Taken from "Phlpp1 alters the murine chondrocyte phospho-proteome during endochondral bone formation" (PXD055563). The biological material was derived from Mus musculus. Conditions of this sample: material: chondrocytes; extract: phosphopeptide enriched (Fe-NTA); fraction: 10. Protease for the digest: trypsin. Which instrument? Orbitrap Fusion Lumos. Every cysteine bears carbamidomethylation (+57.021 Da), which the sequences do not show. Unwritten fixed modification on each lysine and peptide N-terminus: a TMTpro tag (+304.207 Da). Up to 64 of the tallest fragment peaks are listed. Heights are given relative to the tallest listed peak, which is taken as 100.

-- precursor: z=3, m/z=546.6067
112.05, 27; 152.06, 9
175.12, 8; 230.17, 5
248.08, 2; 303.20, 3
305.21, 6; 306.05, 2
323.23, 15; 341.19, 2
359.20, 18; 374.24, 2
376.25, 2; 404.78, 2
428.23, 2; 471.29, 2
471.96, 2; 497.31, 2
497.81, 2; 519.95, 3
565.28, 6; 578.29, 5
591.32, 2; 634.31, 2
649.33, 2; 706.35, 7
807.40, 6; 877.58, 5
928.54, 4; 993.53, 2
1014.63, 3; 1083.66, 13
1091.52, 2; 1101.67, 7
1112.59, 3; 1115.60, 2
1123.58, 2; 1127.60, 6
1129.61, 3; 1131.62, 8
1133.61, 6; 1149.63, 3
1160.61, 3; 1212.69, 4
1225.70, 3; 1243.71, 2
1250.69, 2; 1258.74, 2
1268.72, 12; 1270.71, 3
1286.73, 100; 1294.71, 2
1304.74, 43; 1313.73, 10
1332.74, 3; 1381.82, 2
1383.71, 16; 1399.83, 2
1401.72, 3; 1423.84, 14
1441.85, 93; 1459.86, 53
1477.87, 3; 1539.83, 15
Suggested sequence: AKS[Phospho]HS[Phospho]PSR
Certainty: 0.90
Modifications: phosphorylation on S3 and phosphorylation on S5
Monoisotopic mass: 1636.7985 Da
Matched intensity: 10%
Bond coverage: 4 of 7
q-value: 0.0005
Protein: Serine/arginine-rich splicing factor 4 (Srsf4, Q8VE97)
Residues: 287-294
Precursor neutral mass: 1636.798 Da
Order not shown by the fragments: S3-S5, P6-S7
Explained peaks:
175.12 y_1 +R
359.20 y_3 +PS
376.25 b_1 +A
404.78 b_2^2+ +K
341.19 y_3-18
428.23 y_4-98
565.28 y_5-98
877.58 b_3-98
1014.63 b_4-98
591.32 b_5-98^2+
305.21 tag ion